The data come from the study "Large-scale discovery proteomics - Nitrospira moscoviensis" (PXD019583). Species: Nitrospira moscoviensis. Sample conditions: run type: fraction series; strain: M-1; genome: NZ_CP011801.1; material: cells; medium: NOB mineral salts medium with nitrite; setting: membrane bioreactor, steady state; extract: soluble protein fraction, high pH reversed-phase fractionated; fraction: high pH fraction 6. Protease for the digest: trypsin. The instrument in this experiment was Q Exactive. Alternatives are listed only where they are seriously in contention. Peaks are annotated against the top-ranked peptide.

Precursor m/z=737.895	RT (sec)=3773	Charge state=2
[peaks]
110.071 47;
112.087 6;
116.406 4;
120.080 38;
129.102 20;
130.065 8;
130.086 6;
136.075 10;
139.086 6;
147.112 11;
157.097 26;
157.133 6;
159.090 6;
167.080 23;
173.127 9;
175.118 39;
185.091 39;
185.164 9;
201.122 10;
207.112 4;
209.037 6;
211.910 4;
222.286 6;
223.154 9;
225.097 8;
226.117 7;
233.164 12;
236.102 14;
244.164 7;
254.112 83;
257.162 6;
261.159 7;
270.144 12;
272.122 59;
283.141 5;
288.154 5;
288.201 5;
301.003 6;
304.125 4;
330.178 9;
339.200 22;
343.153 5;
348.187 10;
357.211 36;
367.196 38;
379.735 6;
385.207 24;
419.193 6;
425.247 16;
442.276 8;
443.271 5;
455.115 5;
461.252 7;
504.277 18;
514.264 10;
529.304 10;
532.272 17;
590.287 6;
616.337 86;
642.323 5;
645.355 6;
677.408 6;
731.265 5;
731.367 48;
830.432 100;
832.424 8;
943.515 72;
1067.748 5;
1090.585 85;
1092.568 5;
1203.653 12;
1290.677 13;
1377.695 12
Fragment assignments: y1 +R (175.118), y4 +PAV (442.276), y5 +S (529.304), y6 +S (616.337), y7 +D (731.367), y8 +V (830.432), y9 +I (943.515), y10 +F (1090.585), y11 +I (1203.653), b2 +PS (185.091), b3 +S (272.122), b4 +I (385.207), b5 +F (532.272), b6 +I (645.355), y2-NH3 (257.162), y4-NH3 (425.247), b2-H2O (167.080), b3-H2O (254.112), b4-H2O (367.196), b5-H2O (514.264), a2 (157.097), a4 (357.211), a5 (504.277), SI-CO internal (173.127), SI internal (201.122), IF-CO internal (233.164), IF internal (261.159), SSI-H2O internal (270.144), SSI internal (288.154), SIF-H2O internal (330.178), SIF internal (348.187), immonium R-NH3 (112.087), immonium F (120.080)
Top hit: PSSIFIVDSSPAVR
Probability correct: 99%
PTMs: none
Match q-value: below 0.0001
Neutral mass: 1473.775 Da
Order taken from the database: P1-S2, P11-V13